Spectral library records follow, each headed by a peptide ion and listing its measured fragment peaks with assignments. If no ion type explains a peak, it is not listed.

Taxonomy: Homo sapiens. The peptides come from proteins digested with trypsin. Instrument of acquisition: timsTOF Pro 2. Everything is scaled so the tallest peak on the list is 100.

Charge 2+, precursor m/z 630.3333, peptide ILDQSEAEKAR
• 342.208 — 36 (b(3));
• 450.731 — 6 (y(8)-H2O++);
• 503.289 — 8 (y(4));
• 517.255 — 19 (y(9)++);
• 573.786 — 22 (y(10)++);
• 703.374 — 3 (y(6));
• 790.403 — 78 (y(7));
• 886.405 — 6 (b(8));
• 901.443 — 16 (y(8)-NH3);
• 918.475 — 29 (y(8));
• 1016.451 — 7 (y(9)-NH3);
• 1033.491 — 100 (y(9));
• 1146.576 — 3 (y(10))
Assignment confidence: almost certain

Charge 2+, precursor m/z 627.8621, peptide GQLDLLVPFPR
• 299.167 — 4 (b(3));
• 397.173 — 14 (b(4)-NH3);
• 499.284 — 14 (a(5));
• 510.246 — 5 (b(5)-NH3);
• 516.290 — 91 (y(4));
• 527.285 — 7 (b(5));
• 615.357 — 55 (y(5));
• 622.356 — 4 (b(6)-H2O);
• 640.369 — 6 (b(6));
• 728.443 — 100 (y(6));
• 841.530 — 78 (y(7));
• 956.555 — 63 (y(8));
• 1069.635 — 55 (y(9))
Assignment confidence: almost certain